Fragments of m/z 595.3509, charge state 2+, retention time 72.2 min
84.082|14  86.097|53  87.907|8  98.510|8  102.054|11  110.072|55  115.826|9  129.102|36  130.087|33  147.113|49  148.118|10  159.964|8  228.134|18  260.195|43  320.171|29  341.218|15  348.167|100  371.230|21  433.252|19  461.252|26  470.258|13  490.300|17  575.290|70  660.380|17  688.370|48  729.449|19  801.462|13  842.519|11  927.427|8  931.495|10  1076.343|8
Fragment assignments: {"y1+ +K": 147.11, "y2+ +I": 260.20, "y6+": 729.45, "y7+ +I": 842.52, "y8++ +H": 490.30, "b3+ +[Gln->pyro-Glu]-QVH": 348.17, "b4+ +I": 461.25, "b5+ +N": 575.29, "b6+ +I": 688.37, "b7+ +I": 801.46, "y1-H2O+": 129.10, "y1-NH3+": 130.09, "y3-H2O+": 371.23, "a3+": 320.17, "a4+": 433.25, "a6+": 660.38, "int. IN": 228.13, "int. INI": 341.22, "int. NIIE": 470.26, "K-NH3 immonium": 84.08, "L/I immonium": 86.10, "E immonium": 102.05, "H immonium": 110.07}
Sequences that fit:
#1 [Gln->pyro-Glu]-QVHINIIEIK: 99%
Molecular formula: C55H92N14O15
Calculated monoisotopic mass: 1188.6867 Da
Protein match: Small ribosomal subunit protein uS3 (rpsC, Q04MN0)
Taxon: Streptococcus pneumoniae
Observed mass: 1188.687 Da

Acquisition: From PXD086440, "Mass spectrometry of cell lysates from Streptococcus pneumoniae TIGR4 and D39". The study covers Streptococcus pneumoniae TIGR4 and Streptococcus pneumoniae D39. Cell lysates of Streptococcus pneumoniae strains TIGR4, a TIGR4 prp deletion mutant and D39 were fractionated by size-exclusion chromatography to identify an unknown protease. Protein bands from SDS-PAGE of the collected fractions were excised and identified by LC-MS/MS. Filtered lysates separated on Superdex 75 SEC; fractions 4-5 concentrated (10 kDa cutoff), run on 12% SDS-PAGE, Coomassie-stained bands excised and trypsin-digested; LC-MS/MS on Q Exactive HF. Recorded for this sample: strain: D39; genotype: wild type; material: cell lysate; extract: size-exclusion fractions 4-5, >10 kDa, SDS-PAGE band. The enzyme used for digestion was trypsin. Spectra from Q Exactive HF, fragmentation method HCD.